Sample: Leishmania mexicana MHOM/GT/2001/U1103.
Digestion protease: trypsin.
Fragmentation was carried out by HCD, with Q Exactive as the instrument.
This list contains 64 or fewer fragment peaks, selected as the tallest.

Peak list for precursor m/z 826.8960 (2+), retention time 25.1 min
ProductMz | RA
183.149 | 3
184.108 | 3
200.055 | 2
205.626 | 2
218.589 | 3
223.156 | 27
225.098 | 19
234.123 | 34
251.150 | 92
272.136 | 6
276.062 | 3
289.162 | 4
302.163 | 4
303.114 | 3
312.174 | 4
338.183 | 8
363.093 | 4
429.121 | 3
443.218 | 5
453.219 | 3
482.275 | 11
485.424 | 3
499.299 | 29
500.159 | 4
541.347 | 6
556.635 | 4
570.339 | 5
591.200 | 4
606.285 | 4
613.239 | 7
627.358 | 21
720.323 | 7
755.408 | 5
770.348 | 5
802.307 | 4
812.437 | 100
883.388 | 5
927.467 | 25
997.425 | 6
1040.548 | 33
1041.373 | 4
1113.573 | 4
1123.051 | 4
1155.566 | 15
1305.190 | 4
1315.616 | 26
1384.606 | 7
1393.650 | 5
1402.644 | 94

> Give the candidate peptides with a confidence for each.
#1 IHSC(cam)DLDGQGAPINR | 0.99

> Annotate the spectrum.
812.437 y8 | 1402.644 y13 | 251.150 b2 | 1040.548 y10 | 499.299 y4 | 223.156 a2 | 1315.616 y12 | 927.467 y9 | 627.358 y6 | 225.098 HS internal | 1155.566 y11 | 482.275 y4-NH3 | 338.183 b3 | 613.239 b5 | 272.136 y2-NH3 | 570.339 y5 | 770.348 y14++ | 500.159 HSC(cam)D internal | 289.162 y2
Likely also present: SDNGPANNYNYMHR, 2+, precursor 826.85. Ions: 443.218 y3 | 606.285 y4 | 720.323 y5 | 883.388 y6 | 997.425 y7